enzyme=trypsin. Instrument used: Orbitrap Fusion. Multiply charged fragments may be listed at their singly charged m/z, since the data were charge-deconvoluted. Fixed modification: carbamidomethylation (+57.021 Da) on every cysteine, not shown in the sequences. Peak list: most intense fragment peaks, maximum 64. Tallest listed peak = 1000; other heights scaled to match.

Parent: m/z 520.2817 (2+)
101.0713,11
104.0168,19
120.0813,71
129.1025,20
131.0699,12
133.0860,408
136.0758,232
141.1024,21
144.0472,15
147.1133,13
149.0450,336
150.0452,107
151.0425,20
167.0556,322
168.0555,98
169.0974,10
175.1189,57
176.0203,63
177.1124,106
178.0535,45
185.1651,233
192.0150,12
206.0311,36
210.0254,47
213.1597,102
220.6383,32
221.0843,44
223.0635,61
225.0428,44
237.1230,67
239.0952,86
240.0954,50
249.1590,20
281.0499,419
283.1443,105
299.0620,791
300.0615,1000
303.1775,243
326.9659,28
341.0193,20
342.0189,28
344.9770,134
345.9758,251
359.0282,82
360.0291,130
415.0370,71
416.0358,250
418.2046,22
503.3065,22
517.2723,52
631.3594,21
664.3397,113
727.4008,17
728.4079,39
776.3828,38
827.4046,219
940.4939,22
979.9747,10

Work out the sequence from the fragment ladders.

In neutral form, the 2+ precursor at m/z 520.2817 has a mass of 1038.549 Da.

The y series goes from the C-terminus, and its starting value is water plus a proton (19.018):
y1 175.1189: +156.1011 = R
y2 303.1775: +128.0586 = Q
y3 418.2046: +115.0271 = D
y4 517.2723: +99.0677 = V
y5 664.3397: +147.0674 = F
y6 827.4046: +163.0649 = Y
y7 940.4939: +113.0893 = L/I
Subtract the last y ion from the whole peptide (MH+): 99.06 = V

With a calculated mass of 1038.550 Da, VLYFVDQR is the matched peptide. The ladders do not distinguish L from I.

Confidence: secure
Annotated peaks: imm(Q) 101.0713 | imm(F) 120.0813 | imm(Y) 136.0758 | y1 175.1189 | a2 185.1651 | b2 213.1597 | y2 303.1775 | y3 418.2046 | y4 517.2723 | y5 664.3397 | y6 827.4046 | y7 940.4939